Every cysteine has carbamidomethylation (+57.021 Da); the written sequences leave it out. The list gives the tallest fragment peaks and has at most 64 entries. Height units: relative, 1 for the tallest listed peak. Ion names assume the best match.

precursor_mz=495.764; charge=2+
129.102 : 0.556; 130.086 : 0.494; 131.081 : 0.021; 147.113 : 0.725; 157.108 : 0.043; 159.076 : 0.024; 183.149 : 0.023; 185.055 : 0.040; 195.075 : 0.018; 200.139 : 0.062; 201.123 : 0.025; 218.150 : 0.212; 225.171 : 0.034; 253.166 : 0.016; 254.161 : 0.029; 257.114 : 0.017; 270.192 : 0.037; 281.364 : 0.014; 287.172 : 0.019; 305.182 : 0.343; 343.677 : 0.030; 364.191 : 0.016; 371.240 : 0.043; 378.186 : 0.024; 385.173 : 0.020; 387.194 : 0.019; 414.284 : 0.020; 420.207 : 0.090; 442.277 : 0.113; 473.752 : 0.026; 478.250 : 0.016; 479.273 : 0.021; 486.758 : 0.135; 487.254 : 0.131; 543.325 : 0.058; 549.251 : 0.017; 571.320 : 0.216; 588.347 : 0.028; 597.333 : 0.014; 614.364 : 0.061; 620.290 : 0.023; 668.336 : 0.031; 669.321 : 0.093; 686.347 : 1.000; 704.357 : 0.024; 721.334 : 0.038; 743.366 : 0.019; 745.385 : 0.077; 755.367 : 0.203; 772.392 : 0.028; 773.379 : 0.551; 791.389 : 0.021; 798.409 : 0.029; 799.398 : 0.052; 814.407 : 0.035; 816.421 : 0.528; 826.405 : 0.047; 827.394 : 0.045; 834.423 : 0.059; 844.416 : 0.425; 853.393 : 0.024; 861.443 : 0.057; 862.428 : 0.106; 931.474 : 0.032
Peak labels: 129.102 -> y1-H2O; 130.086 -> y1-NH3; 131.081 -> int(SA-CO); 147.113 -> y1; 159.076 -> int(SA); 200.139 -> y2-H2O; 201.123 -> y2-NH3; 218.150 -> y2; 253.166 -> b2-NH3; 270.192 -> b2; 287.172 -> y3-H2O; 305.182 -> y3; 343.677 -> b6 2+; 371.240 -> b3; 378.186 -> b7-H2O 2+; 387.194 -> b7 2+; 414.284 -> a4; 420.207 -> y4; 442.277 -> b4; 486.758 -> parent-H2O 2+; 487.254 -> parent-NH3 2+; 543.325 -> a5; 549.251 -> y5; 571.320 -> b5; 620.290 -> y6; 668.336 -> b6-H2O; 669.321 -> b6-NH3; 686.347 -> b6; 721.334 -> y7; 745.385 -> a7; 755.367 -> b7-H2O; 773.379 -> b7; 816.421 -> a8; 826.405 -> b8-H2O; 827.394 -> b8-NH3; 834.423 -> y8; 844.416 -> b8
Candidate peptides:
* RLTAEDSAK (0.99)
Modifications: none | Explained intensity: 89% | Bonds covered: 8 of 8 | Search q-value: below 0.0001 | Organism: Trichoplusia ni | Precursor neutral mass: 989.513 Da

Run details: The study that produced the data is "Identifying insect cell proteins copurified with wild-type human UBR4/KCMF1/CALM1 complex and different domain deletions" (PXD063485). The sample was obtained from Trichoplusia ni. Sample conditions: strain: High Five cells; material: purified recombinant human UBR4/KCMF1/CALM1 complex with copurified insect proteins; extract: HisTrap affinity and size-exclusion purification. The protease here was trypsin. Fragmentation: HCD; instrument: Orbitrap Exploris 480.